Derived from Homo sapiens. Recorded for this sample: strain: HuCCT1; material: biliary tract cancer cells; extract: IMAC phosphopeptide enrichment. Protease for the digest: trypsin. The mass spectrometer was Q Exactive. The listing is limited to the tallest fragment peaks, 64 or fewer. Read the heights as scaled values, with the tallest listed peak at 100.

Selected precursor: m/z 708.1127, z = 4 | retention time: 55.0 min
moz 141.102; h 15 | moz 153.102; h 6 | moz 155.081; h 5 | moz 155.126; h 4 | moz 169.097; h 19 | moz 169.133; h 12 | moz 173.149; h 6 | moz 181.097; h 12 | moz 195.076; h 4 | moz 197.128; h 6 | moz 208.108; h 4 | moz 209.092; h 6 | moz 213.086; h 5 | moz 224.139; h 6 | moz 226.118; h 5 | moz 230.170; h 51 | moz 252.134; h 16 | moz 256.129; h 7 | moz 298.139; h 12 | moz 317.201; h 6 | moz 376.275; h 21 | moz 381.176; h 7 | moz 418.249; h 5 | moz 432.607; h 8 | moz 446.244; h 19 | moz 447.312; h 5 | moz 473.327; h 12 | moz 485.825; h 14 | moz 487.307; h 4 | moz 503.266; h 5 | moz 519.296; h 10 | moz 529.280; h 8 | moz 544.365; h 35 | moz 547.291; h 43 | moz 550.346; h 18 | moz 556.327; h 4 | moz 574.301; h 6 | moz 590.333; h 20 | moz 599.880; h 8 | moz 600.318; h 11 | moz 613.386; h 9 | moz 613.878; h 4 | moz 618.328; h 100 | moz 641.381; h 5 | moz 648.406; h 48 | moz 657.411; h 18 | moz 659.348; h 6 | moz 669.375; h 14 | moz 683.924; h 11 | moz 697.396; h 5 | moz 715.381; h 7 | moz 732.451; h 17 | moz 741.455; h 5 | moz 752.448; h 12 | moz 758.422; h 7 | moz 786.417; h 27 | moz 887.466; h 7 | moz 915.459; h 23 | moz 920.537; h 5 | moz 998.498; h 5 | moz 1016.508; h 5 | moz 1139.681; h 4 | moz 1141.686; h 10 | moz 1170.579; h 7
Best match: [TMT6plex]-SETAPAETAT[Phospho]PAPVEK[TMT6plex]S[Phospho]PAK[TMT6plex] (very high)
Modifications: a TMT 6/10/11-plex tag on the N-terminus, phosphorylation on T10, a TMT 6/10/11-plex tag on K16, phosphorylation on S17 and a TMT 6/10/11-plex tag on K20
Mass error: -0.1 ppm
Protein match: Histone H1.5 (H1-5, P16401)
Measured neutral mass: 2828.422 Da
Peaks accounted for: internal-AP-CO 141.102, internal-AP 169.097, internal-PV-CO 169.133, internal-PV 197.128, whole tag 230.170, internal-PAE 298.139, b1 317.201, y1 376.275, a2 418.249, b2 446.244, y2 447.312, y5-H3PO4(2+) 485.825, internal-EK[TMT6plex] 487.307, a3 519.296, b3-H2O 529.280, y3 544.365, b3 547.291, y6-H3PO4(2+) 550.346, y6-H2O(2+) 590.333, y7-H3PO4(2+) 599.880, b4-H2O 600.318, y4-H3PO4 613.386, b4 618.328, y8-H3PO4(2+) 648.406, y9-H3PO4(2+) 683.924, y8(2+) 697.396, b5 715.381, y10-H3PO4(2+) 732.451, a6 758.422, b6 786.417, a7 887.466, b7 915.459, b8-H2O 998.498, b8 1016.508, b10-H3PO4 1170.579